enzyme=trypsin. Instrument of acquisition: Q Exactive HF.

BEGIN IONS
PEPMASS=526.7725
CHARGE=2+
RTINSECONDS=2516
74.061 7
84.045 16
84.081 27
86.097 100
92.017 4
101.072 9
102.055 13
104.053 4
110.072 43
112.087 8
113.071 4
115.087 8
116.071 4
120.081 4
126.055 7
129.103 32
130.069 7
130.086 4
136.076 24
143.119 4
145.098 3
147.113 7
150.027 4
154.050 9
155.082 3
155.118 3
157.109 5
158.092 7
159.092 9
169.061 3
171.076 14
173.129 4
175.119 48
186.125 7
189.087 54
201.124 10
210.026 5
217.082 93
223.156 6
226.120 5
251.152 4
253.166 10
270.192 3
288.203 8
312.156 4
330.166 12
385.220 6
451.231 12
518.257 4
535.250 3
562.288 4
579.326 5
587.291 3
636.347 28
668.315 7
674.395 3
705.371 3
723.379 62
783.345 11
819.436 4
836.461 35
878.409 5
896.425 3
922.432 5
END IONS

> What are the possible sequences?
SELSGKFER
Chance of being right: 0.99

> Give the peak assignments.
* 84.045 = immonium E-18
* 84.081 = immonium K-17
* 86.097 = immonium L/I
* 102.055 = immonium E
* 112.087 = immonium R-17
* 120.081 = immonium F
* 157.109 = y1-18
* 158.092 = y1-17
* 173.129 = int(LS-28)
* 175.119 = y1
* 186.125 = int(GK)
* 189.087 = a2
* 201.124 = int(LS)
* 217.082 = b2
* 312.156 = b3-18
* 330.166 = b3
* 451.231 = y3
* 518.257 = prec-17^2+
* 579.326 = y4
* 636.347 = y5
* 705.371 = y6-18
* 723.379 = y6
* 819.436 = y7-17
* 836.461 = y7